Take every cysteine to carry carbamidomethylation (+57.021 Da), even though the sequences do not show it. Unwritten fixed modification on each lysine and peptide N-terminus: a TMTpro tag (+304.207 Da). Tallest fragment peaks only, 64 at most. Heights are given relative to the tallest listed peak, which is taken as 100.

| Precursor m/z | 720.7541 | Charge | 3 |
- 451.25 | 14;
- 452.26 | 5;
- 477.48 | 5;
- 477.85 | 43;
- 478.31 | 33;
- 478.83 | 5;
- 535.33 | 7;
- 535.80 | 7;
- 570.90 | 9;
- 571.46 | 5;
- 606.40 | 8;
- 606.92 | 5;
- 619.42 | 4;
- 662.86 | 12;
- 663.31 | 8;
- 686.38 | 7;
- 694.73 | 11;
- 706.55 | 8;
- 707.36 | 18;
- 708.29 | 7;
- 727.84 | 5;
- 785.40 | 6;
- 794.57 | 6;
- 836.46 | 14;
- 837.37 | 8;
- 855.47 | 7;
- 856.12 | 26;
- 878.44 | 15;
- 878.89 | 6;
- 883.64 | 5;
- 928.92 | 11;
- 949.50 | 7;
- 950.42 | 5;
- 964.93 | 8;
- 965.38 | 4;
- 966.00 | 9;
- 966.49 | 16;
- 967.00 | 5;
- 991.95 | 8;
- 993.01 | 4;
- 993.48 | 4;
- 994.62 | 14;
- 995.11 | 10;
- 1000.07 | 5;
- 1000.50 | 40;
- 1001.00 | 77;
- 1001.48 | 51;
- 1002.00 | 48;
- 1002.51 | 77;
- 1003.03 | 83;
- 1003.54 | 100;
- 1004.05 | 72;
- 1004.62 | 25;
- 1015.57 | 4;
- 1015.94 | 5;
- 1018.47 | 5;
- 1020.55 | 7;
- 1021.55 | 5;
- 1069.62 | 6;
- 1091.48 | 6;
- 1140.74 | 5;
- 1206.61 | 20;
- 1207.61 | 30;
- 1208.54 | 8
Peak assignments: 451.25 -> y_1; 883.64 -> y_2; 477.85 -> y_3^2; 1069.62 -> y_4; 1140.74 -> y_5; 570.90 -> y_5^2; 606.40 -> y_6^2; 662.86 -> y_7^2; 878.44 -> y_10^2; 707.36 -> b_3; 836.46 -> b_4; 949.50 -> b_5; 1020.55 -> b_6; 1091.48 -> b_7; 1206.61 -> b_8; 855.47 -> b_10^2; 452.26 -> y_1 13C; 708.29 -> b_3 13C; 837.37 -> b_4 13C; 950.42 -> b_5 13C; 1021.55 -> b_6 13C
Top candidate: TWDELAADAKK
Conf.: very high
Modified residues: only the fixed ones; Calculated mass: 2159.2408 Da; Share of listed intensity explained: 20%; Cleavages seen: 9 of 10; Source protein: Putative secreted solute-binding protein (KY5_6176, A0A291QI87); Protein positions: 169-179; Protein's organism: Streptomyces formicae; Neutral mass: 2159.240 Da

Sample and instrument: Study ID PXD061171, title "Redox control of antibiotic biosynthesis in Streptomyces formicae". Taxon: Streptomyces formicae. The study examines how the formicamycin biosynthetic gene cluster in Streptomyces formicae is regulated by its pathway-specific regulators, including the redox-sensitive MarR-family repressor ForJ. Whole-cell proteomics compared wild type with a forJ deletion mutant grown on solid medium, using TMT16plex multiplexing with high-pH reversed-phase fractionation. For digestion, trypsin was used. Instrument = Orbitrap Eclipse; fragmentation = CID. MS2 resolution: low (0.5 m/z tolerance).